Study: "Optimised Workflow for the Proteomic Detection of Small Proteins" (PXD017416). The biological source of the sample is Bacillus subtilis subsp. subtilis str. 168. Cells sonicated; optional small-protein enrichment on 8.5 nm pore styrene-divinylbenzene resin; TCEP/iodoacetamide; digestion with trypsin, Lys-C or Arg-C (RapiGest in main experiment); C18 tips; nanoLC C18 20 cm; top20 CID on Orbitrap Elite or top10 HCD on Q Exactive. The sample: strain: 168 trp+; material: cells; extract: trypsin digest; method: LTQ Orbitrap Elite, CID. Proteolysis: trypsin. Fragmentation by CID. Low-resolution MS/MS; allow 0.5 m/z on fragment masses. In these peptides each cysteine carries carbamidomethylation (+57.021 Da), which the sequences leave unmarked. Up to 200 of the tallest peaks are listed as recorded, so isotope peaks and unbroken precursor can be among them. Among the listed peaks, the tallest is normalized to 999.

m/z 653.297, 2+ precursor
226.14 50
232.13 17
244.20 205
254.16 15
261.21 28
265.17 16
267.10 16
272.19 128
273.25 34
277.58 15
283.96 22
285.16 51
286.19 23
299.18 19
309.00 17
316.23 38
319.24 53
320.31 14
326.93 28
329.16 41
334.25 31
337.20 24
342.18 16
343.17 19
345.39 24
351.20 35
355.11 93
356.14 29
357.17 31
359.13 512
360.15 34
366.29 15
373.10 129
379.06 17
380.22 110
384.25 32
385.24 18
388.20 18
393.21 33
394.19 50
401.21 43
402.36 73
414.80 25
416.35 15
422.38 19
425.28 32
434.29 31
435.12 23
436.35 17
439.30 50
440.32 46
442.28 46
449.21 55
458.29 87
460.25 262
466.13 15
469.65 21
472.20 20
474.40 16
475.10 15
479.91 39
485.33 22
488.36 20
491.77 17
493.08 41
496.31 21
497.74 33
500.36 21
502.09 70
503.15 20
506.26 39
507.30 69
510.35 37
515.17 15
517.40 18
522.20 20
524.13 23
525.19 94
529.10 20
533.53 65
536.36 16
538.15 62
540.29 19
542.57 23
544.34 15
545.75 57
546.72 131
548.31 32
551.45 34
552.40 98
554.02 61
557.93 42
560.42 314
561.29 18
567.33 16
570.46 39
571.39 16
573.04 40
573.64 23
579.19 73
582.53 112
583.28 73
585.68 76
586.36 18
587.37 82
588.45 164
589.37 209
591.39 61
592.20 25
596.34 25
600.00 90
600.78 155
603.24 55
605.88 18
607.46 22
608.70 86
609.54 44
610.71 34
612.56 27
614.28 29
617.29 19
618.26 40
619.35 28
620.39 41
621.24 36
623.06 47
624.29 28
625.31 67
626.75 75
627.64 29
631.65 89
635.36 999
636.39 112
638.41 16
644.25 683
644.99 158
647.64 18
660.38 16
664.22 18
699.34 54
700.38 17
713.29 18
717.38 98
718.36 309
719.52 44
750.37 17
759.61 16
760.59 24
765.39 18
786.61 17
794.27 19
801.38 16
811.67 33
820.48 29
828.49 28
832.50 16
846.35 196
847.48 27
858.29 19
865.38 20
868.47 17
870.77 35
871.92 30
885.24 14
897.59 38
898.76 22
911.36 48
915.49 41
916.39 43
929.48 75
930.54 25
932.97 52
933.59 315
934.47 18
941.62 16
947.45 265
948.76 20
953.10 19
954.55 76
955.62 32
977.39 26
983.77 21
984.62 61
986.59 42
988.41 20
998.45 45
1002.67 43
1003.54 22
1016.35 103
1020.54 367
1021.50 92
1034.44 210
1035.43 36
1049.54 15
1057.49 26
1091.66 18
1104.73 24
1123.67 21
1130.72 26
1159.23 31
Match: ADVSSQEETSPR
Assignment confidence: 0.99
PTMs: none; Formula: C51H84N16O24; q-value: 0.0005; Protein match: Isochorismate synthase DhbC (dhbC, P45744); Taxon: Bacillus subtilis; Neutral mass: 1304.579 Da; Specificity: one end was not made by the enzyme
Peak assignments:
| m/z | ion |
|---|---|
| 272.19 | y2 |
| 355.11 | b4-H2O |
| 356.14 | b4-H2O iso1 |
| 359.13 | y3 |
| 360.15 | y3 iso1 |
| 373.10 | b4 |
| 458.29 | y8-H2O^2 |
| 460.25 | b5 or y4 |
| 560.42 | y10^2 |
| 589.37 | y5 |
| 644.25 | parent-H2O^2 |
| 699.34 | b7-H2O |
| 717.38 | b7 |
| 718.36 | y6 |
| 719.52 | y6 iso1 |
| 846.35 | b8 or y7 |
| 915.49 | y8-H2O |
| 916.39 | y8-NH3 |
| 933.59 | y8 |
| 934.47 | y8 iso1 |
| 947.45 | b9 |
| 1016.35 | b10-H2O |
| 1020.54 | y9 |
| 1021.50 | y9 iso1 |
| 1034.44 | b10 |
| 1035.43 | b10 iso1 |